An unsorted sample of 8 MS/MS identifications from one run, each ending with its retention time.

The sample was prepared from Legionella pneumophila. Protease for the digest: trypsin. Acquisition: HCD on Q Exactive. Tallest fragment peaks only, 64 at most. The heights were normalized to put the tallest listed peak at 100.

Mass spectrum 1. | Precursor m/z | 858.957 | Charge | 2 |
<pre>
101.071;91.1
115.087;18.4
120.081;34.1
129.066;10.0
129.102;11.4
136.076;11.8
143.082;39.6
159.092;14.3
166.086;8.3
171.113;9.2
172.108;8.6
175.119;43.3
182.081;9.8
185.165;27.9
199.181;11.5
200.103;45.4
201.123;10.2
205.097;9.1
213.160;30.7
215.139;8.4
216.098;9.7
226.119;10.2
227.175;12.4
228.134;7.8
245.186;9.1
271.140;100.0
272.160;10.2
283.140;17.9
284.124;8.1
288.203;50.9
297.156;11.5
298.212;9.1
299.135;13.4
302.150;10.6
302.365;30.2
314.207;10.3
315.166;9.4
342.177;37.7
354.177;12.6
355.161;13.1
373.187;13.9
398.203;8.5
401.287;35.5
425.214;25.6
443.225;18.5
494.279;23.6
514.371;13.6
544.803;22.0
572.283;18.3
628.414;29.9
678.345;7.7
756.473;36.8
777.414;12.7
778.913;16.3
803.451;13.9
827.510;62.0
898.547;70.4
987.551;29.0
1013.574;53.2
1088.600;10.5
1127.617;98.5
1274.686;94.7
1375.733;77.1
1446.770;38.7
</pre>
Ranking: {"AAQATFNDAAQNLILR": "99%"}
Identified fragments:
ion	m/z
b3	271.140
y10	1127.617
y11	1274.686
imm(Q)	101.071
y12	1375.733
y8	898.547
y7	827.510
y9	1013.574
y2	288.203
int(AQ)	200.103
y1	175.119
b2	143.082
y13	1446.770
b4	342.177
y6	756.473
y3	401.287
imm(F)	120.081
y5	628.414
b5-H2O	425.214
b5	443.225
a2	115.087
b6-H2O	572.283
y14-H2O^2	778.913
y4	514.371
int(LI)	227.175
int(LI-CO)	199.181
int(AQ-CO)	172.108
int(NL)	228.134
RT: 35.8 min

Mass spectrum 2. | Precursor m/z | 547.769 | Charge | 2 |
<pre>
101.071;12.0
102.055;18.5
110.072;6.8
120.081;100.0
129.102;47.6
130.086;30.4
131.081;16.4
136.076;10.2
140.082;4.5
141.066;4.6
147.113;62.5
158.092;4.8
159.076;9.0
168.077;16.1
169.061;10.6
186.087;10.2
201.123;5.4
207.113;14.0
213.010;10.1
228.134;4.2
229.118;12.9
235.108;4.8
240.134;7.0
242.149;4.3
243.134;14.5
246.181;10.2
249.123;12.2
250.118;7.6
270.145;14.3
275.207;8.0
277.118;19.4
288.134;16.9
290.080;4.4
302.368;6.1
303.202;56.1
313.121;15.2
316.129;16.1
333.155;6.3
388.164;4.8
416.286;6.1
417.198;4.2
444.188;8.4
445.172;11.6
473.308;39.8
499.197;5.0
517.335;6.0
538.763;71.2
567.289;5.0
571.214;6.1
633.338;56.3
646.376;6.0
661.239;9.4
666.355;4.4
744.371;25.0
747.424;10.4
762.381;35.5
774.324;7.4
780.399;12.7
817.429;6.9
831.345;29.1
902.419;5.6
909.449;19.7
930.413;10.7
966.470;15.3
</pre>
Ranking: {"QGFEC[Carbamidomethyl]GIGVK": "99%"}
Identified fragments:
ion	m/z
imm(F)	120.081
prec-H2O^2	538.763
y1	147.113
y6	633.338
y3	303.202
y1-H2O	129.102
y5	473.308
y7	762.381
y1-NH3	130.086
b8-H2O	831.345
y7-H2O	744.371
y8	909.449
int(FE)	277.118
imm(E)	102.055
b3-NH3	316.129
b2-H2O	168.077
y9	966.470
int(FE-CO)	249.123
a1	101.071
b4-NH3	445.172
b9-H2O	930.413
b2-NH3	169.061
b2	186.087
y2	246.181
b6-H2O	661.239
b4-H2O	444.188
b7-H2O	774.324
b3	333.155
y4	416.286
int(C[Carbamidomethyl]GIG)	388.164
a2	158.092
int(EC[Carbamidomethyl])	290.080
int(GIG)	228.134
RT: 20.8 min

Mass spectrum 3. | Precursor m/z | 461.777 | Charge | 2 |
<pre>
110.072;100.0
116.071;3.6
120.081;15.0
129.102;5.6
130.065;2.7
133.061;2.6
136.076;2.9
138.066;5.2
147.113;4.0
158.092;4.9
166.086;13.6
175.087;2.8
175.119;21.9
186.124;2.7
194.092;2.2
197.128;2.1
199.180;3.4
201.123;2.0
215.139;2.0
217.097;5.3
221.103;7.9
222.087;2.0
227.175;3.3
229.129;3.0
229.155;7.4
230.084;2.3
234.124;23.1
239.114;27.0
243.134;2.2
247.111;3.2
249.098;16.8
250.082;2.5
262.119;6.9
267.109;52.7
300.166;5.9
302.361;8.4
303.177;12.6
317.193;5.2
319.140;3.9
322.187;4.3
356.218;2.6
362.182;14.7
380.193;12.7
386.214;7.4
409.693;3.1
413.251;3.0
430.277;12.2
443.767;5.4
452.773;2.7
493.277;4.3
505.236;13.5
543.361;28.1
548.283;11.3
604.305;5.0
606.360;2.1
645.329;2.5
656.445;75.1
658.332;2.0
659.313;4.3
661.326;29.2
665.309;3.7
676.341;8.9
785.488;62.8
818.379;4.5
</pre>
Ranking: {"HEIIIAAR": "99%"}
Identified fragments:
ion	m/z
imm(H)	110.072
y6	656.445
y7	785.488
b2	267.109
y5	543.361
a2	239.114
y1	175.119
b2-H2O	249.098
b3-H2O	362.182
b3	380.193
y4	430.277
y3-NH3	300.166
y3	317.193
y1-NH3	158.092
b4	493.277
int(II-CO)	199.180
int(II)	227.175
y2-NH3	229.129
y4-NH3	413.251
prec-H2O^2	452.773
int(EII)	356.218
int(EI)	243.134
b5	606.360
int(EI-CO)	215.139
RT: 14.6 min

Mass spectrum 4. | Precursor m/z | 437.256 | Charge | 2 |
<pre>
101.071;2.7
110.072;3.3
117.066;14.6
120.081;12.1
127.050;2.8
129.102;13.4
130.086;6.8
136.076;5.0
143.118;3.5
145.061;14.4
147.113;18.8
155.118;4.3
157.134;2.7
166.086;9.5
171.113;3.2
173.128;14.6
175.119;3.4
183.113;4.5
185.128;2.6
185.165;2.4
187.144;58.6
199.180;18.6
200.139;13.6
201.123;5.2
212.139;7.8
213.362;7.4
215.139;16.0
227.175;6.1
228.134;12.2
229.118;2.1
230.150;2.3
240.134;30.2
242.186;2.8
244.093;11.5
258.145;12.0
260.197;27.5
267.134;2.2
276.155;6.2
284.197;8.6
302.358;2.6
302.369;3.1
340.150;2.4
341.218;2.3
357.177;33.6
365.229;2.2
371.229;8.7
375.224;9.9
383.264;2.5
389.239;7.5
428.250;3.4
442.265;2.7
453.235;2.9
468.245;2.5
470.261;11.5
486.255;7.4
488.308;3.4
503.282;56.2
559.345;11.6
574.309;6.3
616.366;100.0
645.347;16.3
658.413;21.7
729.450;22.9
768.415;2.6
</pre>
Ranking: {"GSIINELK": "99%"}
Identified fragments:
ion	m/z
y5	616.366
y4	503.282
int(INE)	357.177
b3-H2O	240.134
y2	260.197
y6	729.450
y1	147.113
int(II-CO)	199.180
int(SI-CO)	173.128
a2	117.066
b2	145.061
int(IN-CO)	200.139
y1-H2O	129.102
int(IN)	228.134
b3	258.145
int(NE)	244.093
int(IINE)	470.261
b4	371.229
y3	389.239
y4-NH3	486.255
y1-NH3	130.086
int(II)	227.175
int(SI)	201.123
int(SI-H2O)	183.113
prec-H2O^2	428.250
y2-H2O	242.186
b2-H2O	127.050
b5-NH3	468.245
a3	230.150
int(IIN)	341.218
y6^2	365.229
RT: 24.2 min

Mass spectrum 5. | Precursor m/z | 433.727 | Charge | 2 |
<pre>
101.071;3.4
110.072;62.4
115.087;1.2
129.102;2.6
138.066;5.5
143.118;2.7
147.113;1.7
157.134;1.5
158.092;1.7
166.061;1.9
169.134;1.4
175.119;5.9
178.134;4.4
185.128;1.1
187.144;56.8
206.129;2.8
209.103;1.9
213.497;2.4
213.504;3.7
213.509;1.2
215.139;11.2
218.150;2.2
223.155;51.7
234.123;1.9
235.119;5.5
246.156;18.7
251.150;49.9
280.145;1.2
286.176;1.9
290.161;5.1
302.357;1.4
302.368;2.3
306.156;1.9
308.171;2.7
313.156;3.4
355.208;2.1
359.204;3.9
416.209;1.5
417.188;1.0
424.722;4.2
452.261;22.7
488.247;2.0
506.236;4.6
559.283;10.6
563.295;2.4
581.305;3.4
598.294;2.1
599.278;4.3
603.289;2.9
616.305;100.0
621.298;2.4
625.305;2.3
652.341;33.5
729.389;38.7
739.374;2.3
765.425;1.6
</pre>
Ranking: {"HLGPSEAR": "99%"}
Identified fragments:
ion	m/z
y6	616.305
imm(H)	110.072
a2	223.155
b2	251.150
y7	729.389
y2	246.156
y5	559.283
y1	175.119
b3-H2O	290.161
y6-NH3	599.278
prec-H2O^2	424.722
b6-H2O	603.289
b3	308.171
b6	621.298
y6-H2O	598.294
y1-NH3	158.092
y5^2	280.145
Probable co-eluting peptide: TLAEPHAK, charge 2, m/z 433.74; its peaks: y1 147.113, b2 215.139, y2 218.150, b3 286.176, y3 355.208, y4 452.261, y5 581.305, y6 652.341, y7 765.425
RT: 8.1 min

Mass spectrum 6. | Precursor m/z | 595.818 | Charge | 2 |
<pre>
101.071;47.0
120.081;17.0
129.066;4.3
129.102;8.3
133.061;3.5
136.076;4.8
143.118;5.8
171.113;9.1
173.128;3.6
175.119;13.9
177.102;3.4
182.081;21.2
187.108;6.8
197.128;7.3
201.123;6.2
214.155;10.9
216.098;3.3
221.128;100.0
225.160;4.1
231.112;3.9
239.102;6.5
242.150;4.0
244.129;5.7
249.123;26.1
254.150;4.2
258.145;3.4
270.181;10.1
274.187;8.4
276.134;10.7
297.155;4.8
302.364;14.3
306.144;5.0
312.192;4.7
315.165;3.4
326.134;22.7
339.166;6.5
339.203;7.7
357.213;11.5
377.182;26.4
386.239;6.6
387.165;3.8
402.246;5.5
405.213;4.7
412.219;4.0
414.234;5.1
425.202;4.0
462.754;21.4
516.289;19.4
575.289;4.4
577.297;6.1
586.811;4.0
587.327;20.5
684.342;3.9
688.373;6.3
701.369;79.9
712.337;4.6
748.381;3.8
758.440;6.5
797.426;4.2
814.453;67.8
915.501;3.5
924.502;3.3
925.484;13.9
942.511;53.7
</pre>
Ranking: {"TFQINANQVR": "99%"}
Identified fragments:
ion	m/z
a2	221.128
y6	701.369
y7	814.453
y8	942.511
imm(Q)	101.071
b3	377.182
b2	249.123
y5	587.327
y4	516.289
imm(F)	120.081
y1	175.119
y8-NH3	925.484
int(QI-CO)	214.155
int(FQ)	276.134
y2	274.187
y3	402.246
y7-NH3	797.426
prec-H2O^2	586.811
int(QI)	242.150
b2-H2O	231.112
y6-NH3	684.342
RT: 21.7 min

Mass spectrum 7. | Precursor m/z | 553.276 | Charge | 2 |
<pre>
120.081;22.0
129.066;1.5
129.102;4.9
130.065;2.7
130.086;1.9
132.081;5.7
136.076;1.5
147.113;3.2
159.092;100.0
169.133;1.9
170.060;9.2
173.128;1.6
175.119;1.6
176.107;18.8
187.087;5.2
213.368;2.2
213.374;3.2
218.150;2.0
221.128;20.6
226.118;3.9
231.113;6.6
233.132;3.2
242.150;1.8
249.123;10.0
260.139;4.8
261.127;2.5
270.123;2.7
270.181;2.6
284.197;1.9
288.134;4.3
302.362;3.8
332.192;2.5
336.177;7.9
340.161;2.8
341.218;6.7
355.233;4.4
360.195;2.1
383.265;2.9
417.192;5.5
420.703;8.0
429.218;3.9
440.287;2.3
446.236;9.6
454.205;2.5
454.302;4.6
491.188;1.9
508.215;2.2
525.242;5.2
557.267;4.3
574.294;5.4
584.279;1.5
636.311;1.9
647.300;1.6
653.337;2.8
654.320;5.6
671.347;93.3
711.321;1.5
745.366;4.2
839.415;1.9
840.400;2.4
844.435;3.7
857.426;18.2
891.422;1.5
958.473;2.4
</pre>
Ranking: {"FTWPQNNAK": "99%"}
Identified fragments:
ion	m/z
imm(W)	159.092
y6	671.347
imm(F)	120.081
a2	221.128
y7	857.426
b2	249.123
y4	446.236
y7-NH3^2	420.703
y6^2	336.177
b2-H2O	231.113
y6-NH3	654.320
b3-H2O	417.192
y5	574.294
int(PQNNA)	525.242
y1-H2O	129.102
int(TW-CO)	260.139
y5-NH3	557.267
int(TW)	288.134
int(PQ)	226.118
y7^2	429.218
y1	147.113
int(PQN)	340.161
int(TW-H2O)	270.123
int(PQNN)	454.205
y3	332.192
y7-NH3	840.400
y8	958.473
y2	218.150
y1-NH3	130.086
RT: 22.5 min

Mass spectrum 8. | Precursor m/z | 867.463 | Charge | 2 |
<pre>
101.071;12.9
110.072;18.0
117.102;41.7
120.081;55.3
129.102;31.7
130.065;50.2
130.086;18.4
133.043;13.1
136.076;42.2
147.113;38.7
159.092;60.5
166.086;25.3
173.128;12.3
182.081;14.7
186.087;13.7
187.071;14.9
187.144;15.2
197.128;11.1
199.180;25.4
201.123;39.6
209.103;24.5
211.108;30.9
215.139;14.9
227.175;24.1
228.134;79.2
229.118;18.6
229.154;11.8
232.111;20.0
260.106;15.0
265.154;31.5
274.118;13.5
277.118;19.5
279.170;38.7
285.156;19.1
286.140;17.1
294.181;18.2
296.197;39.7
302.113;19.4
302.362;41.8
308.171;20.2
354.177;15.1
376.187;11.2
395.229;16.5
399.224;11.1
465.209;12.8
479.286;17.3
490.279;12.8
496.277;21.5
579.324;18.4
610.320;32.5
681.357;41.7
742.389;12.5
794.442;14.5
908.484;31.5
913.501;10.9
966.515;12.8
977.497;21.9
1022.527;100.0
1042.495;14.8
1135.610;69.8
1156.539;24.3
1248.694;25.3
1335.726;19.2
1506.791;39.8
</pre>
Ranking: {"VQGNSLINNLANTTFK": "99%"}
Identified fragments:
ion	m/z
y9	1022.527
b2	228.134
y10	1135.610
imm(F)	120.081
y6	681.357
y14	1506.791
y1	147.113
y5	610.320
y1-H2O	129.102
y8	908.484
b2-NH3	211.108
y11	1248.694
y4	496.277
y12	1335.726
b3	285.156
y1-NH3	130.086
y2	294.181
y3	395.229
y7	794.442
imm(Q)	101.071
RT: 38.9 min